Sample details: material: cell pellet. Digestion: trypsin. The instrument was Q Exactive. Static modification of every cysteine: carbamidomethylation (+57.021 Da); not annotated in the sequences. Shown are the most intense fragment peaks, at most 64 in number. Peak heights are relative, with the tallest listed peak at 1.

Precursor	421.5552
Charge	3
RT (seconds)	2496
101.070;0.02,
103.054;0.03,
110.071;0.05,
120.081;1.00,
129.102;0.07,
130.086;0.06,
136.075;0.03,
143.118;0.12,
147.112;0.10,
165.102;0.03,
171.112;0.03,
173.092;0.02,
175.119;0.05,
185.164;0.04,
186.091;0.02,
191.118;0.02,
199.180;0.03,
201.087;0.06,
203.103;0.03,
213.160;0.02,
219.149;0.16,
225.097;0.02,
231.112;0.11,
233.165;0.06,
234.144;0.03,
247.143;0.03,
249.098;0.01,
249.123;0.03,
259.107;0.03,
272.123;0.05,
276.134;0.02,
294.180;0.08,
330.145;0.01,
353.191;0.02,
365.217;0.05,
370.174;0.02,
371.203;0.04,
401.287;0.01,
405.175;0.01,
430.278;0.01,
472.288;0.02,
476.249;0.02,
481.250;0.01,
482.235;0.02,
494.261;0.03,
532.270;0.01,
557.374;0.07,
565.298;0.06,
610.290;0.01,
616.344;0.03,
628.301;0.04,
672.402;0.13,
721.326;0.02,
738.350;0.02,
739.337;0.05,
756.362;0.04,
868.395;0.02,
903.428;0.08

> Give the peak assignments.
101.070 → Imm-Q
110.071 → Imm-H
120.081 → Imm-F
129.102 → y1-H2O
130.086 → y1-NH3
147.112 → y1
185.164 → internal VI-CO
213.160 → internal VI
219.149 → a2
225.097 → internal HS
234.144 → y2
247.143 → b2
276.134 → internal FQ
353.191 → y3-H2O
370.174 → y6-NH3(2+)
371.203 → y3
405.175 → internal FQE
481.250 → y4-H2O
482.235 → y4-NH3
610.290 → y5-H2O
628.301 → y5
738.350 → y6-H2O
739.337 → y6-NH3
756.362 → y6
903.428 → y7

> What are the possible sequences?
FVIFQEQHSK
Match confidence: 99%